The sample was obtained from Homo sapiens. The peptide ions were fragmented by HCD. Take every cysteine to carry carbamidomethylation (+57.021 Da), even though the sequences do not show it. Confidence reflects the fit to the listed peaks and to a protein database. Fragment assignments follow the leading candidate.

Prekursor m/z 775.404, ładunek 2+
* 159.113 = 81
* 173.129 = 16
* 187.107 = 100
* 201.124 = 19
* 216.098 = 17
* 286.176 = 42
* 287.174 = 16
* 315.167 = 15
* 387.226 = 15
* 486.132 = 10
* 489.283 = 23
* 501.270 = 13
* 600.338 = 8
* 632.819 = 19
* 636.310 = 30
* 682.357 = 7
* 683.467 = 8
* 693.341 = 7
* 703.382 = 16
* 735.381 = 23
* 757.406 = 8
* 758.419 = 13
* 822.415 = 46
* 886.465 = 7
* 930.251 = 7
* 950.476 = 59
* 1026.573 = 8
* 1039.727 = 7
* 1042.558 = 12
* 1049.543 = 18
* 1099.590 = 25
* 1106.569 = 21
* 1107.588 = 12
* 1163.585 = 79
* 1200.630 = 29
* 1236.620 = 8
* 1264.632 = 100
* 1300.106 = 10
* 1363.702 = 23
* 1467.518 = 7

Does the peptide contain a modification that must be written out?
Yes, this peptide carries oxidation on M11.

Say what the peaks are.
mz,ion
159.113,a2
173.129,int. VT-CO
187.107,b2
201.124,int. VT
216.098,int. QS
286.176,b3
315.167,int. VQS
387.226,b4
489.283,y5
501.270,b6
600.338,b7
632.819,y13²⁺
636.310,y6
682.357,y14²⁺
735.381,y7
758.419,y8-CH4SO
822.415,y8
950.476,y9
1049.543,y10
1099.590,y12-CH4SO
1106.569,y11
1163.585,y12
1200.630,y13-CH4SO
1264.632,y13
1363.702,y14

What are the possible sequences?
SVVTGGVQSVM[Oxidation]GSRLG
Assignment confidence: 99%

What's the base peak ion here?
The identity of the m/z 187.107 peak is b2: the first 2 residues (SV), charge 1+.